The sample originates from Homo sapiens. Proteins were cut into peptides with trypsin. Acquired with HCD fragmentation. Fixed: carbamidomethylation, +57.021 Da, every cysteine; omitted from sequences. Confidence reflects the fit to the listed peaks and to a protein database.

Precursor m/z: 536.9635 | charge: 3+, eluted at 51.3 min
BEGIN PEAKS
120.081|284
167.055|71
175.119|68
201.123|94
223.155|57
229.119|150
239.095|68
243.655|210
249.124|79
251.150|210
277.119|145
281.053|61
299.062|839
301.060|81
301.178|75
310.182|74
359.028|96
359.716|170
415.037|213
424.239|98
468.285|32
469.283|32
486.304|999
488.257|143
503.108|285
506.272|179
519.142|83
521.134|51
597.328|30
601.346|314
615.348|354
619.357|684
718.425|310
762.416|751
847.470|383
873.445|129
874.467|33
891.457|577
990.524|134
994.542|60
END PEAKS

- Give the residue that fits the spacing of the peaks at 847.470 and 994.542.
  Spacing 147.072 -> phenylalanine (F), residue mass 147.068.

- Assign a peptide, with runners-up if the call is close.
  HLPASIVEFQ[Deamidated]PTLR, 99%

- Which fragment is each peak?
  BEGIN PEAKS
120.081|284 imm F
167.055|71 none
175.119|68 y1
201.123|94 internal SI
223.155|57 a2
229.119|150 internal VE
239.095|68 none
243.655|210 y4^2
249.124|79 internal EF-28
251.150|210 b2
277.119|145 internal EF
281.053|61 none
299.062|839 none
301.060|81 none
301.178|75 b6-18^2
310.182|74 b6^2
359.028|96 none
359.716|170 b7^2
415.037|213 none
424.239|98 b8^2
468.285|32 internal PASIV
469.283|32 none
486.304|999 y4
488.257|143 b5-18
503.108|285 none
506.272|179 b5
519.142|83 none
521.134|51 none
597.328|30 internal PASIVE
601.346|314 b6-18
615.348|354 y5
619.357|684 b6
718.425|310 b7
762.416|751 y6
847.470|383 b8
873.445|129 y7-18
874.467|33 none
891.457|577 y7
990.524|134 y8
994.542|60 b9
END PEAKS

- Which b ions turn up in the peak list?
  b2, b5, b6, b7, b8 and b9.

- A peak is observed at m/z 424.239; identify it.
  At m/z 424.239 the ion is b8^2, which denotes the first 8 residues (HLPASIVE), charge 2+.